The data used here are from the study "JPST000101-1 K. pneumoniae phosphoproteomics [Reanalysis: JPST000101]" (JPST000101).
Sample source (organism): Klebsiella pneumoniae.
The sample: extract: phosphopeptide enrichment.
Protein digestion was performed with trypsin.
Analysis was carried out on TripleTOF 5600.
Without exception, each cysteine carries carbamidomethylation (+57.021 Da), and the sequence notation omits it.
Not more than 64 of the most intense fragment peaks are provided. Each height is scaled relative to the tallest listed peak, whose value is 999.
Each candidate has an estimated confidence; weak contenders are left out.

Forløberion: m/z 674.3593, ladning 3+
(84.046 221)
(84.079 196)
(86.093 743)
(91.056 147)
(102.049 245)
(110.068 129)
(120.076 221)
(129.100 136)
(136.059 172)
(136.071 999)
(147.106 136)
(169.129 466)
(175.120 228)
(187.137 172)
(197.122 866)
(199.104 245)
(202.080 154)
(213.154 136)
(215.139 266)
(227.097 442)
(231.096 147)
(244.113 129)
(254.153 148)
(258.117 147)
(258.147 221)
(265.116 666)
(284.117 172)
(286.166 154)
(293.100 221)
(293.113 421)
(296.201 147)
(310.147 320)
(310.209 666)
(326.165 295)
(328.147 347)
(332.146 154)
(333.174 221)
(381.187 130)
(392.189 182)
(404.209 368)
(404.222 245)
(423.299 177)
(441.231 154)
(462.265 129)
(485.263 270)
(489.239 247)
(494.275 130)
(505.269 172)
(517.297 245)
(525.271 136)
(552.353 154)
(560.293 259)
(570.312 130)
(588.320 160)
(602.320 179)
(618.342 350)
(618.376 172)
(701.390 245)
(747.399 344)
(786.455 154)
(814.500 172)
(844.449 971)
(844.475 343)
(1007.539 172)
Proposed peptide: YEVPVIIEAYPETLAGEK
How sure: 99%
Chemical formula: C94H145N19O30; Theoretical neutral mass: 2020.0405 Da; Precursor mass error: +7.7 ppm; Bond coverage: 10 of 17; Measured neutral mass: 2020.056 Da
Peak identities:
  84.046 immonium E-18
  258.147 y2-18
  265.116 a2
  293.113 b2
  333.174 y3
  392.189 b3
  404.209 y4
  423.299 PVII internal
  489.239 b4
  517.297 y5
  618.342 y6
  701.390 b6
  747.399 y7
  844.449 y8